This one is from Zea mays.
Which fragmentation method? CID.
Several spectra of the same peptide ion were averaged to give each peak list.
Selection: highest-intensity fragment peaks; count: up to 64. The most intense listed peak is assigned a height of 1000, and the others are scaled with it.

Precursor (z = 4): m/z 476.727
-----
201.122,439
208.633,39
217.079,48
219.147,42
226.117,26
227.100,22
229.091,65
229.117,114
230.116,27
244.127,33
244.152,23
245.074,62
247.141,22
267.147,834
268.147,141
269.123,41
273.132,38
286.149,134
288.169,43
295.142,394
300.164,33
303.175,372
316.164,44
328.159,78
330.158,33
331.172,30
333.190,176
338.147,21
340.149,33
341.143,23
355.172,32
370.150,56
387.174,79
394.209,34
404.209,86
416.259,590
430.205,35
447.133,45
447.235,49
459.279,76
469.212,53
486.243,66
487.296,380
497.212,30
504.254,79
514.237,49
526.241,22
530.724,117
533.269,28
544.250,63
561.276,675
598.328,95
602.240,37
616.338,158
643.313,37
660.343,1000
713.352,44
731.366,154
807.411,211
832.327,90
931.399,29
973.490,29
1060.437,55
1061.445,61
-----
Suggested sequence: DITDDDKQELDEALQR
Confidence in the match: 0.99
Lower-ranked matches: none
Modified residues: none
Formula: C77H126N22O34
Explained intensity: 36%
Cleavages seen: 8 of 15
Protein: Phosphoenolpyruvate carboxylase 1 (PEP1, P04711)
Position in protein: 204-219
Organism: Zea mays
Fragment ions: 201.122 (a2+), 208.633 (y3++), 229.117 (b2+), 230.116 (b2+ 13C), 244.152 (y4++), 286.149 (y2-NH3+), 300.164 (y5-NH3++), 303.175 (y2+), 416.259 (y3+), 447.133 (internal-TDDD), 487.296 (y4+), 530.724 (b9++), 598.328 (y5-H2O+), 616.338 (y5+), 713.352 (y6-H2O+), 731.366 (y6+), 931.399 (b8+), 973.490 (y8+), 1060.437 (b9+), 1061.445 (b9+ 13C)